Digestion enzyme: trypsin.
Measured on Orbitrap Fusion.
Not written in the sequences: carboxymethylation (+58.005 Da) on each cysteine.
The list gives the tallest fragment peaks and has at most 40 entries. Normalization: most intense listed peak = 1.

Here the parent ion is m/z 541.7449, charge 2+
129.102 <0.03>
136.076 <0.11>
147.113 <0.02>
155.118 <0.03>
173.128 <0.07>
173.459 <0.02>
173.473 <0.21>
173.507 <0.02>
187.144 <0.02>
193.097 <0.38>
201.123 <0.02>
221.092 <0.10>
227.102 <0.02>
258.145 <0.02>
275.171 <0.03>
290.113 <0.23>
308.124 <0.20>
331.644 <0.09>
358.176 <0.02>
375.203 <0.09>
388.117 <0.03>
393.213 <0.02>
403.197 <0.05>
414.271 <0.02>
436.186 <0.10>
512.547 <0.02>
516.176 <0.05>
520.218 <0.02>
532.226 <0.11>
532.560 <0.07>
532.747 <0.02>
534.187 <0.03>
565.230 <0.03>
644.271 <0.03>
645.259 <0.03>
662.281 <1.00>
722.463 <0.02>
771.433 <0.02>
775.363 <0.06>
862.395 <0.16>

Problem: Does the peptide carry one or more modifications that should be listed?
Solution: No, nothing to report.

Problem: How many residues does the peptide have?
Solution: Length: 9 residues.

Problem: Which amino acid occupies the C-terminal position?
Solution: Lysine, i.e. K.

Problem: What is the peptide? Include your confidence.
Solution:
1. GYSIPECQK - high, 99%

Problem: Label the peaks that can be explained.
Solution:
129.10	y(1)-18
136.08	imm. Y
147.11	y(1)
173.13	internal SI-28
193.10	a(2)
201.12	internal SI
221.09	b(2)
227.10	internal PE
258.15	y(2)-17
275.17	y(2)
290.11	b(3)-18
308.12	b(3)
331.64	y(5)^2
388.12	internal PEC
403.20	b(4)-18
436.19	y(3)
516.18	internal PECQ
565.23	y(4)
644.27	y(5)-18
645.26	y(5)-17
662.28	y(5)
775.36	y(6)
862.40	y(7)